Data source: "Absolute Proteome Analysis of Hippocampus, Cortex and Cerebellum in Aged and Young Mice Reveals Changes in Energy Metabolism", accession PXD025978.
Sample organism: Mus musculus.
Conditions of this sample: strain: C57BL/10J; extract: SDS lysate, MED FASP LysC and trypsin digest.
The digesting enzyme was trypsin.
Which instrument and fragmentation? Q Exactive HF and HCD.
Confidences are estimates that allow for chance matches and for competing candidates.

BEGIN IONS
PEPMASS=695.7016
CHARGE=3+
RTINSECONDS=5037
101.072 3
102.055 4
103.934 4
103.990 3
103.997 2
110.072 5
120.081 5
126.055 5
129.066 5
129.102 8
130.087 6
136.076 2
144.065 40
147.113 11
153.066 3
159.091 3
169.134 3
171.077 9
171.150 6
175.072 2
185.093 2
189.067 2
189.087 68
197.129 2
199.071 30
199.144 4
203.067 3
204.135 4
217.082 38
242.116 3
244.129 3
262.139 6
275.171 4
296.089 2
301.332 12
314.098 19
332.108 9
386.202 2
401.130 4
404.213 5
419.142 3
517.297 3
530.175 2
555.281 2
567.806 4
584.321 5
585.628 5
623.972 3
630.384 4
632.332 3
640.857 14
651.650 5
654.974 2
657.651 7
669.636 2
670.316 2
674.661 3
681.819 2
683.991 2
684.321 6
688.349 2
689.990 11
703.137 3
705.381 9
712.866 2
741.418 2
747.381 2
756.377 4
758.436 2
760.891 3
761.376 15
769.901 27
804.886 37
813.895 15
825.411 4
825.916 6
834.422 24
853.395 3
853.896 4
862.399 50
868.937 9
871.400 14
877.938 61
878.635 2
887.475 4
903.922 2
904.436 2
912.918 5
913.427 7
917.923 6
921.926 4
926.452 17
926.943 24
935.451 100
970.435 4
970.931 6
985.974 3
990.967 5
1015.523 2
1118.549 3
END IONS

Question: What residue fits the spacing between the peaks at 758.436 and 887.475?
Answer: Difference 129.039, in line with glutamate (E) (residue mass 129.043).

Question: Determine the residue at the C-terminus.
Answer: K, that is, lysine.

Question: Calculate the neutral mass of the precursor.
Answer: 2084.083 Da, which is the difference m/z − 1.00728 multiplied by 3.

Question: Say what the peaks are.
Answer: immonium Q at 101.07; immonium E at 102.06; y1-H2O at 129.10; y1-NH3 at 130.09; y1 at 147.11; a2 at 171.15; b2 at 199.14; y2 at 204.14; y3 at 275.17; y4-H2O at 386.20; y4 at 404.21; y5 at 517.30; y6 at 630.38; y7-NH3 at 741.42; y7 at 758.44; y8 at 887.48; y18-NH3 2+ at 935.45; y10 at 1118.55

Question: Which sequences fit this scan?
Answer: VVSPTISSPVCQEQLIEAGK
Posterior probability: 99%